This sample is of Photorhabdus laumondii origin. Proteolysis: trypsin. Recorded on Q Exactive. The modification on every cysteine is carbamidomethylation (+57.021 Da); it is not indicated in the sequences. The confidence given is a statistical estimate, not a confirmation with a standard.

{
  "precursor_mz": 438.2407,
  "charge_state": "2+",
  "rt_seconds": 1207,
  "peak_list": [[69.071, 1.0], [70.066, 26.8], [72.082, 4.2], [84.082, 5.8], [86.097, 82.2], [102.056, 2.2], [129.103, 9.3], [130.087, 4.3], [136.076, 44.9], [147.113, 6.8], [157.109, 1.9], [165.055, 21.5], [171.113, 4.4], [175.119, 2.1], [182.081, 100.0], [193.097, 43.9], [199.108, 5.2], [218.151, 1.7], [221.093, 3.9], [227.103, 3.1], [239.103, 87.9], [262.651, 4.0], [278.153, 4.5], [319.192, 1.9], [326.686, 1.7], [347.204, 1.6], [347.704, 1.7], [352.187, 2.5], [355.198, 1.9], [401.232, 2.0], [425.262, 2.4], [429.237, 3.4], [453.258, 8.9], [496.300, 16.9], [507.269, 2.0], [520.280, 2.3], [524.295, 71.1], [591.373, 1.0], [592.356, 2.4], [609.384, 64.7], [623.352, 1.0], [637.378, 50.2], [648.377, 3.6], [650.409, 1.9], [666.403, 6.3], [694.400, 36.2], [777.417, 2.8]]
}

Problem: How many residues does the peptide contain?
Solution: Residue count: 9.

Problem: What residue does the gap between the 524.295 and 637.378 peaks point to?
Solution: Gap of 113.083 observed, consistent with residue mass 113.084 for leucine or isoleucine (L/I).

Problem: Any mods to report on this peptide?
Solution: No, none.

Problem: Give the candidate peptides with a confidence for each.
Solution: RPAGAAIGY
Posterior probability: 0.99
Other possibilities: none

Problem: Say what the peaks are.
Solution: P immonium 70.066, L/I immonium 86.097, Y immonium 136.076, int IG 171.113, y1 182.081, y2-H2O 221.093, y2 239.103, b6++ 262.651, b7++ 319.192, b8++ 347.704, y3 352.187, a5 425.262, precursor-H2O++ 429.237, b5 453.258, a6 496.300, b6-NH3 507.269, b6 524.295, a7 609.384, b7 637.378, a8 666.403, b8 694.400

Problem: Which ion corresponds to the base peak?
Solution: m/z 182.081 represents y1, namely the last residue (Y), charge 1+.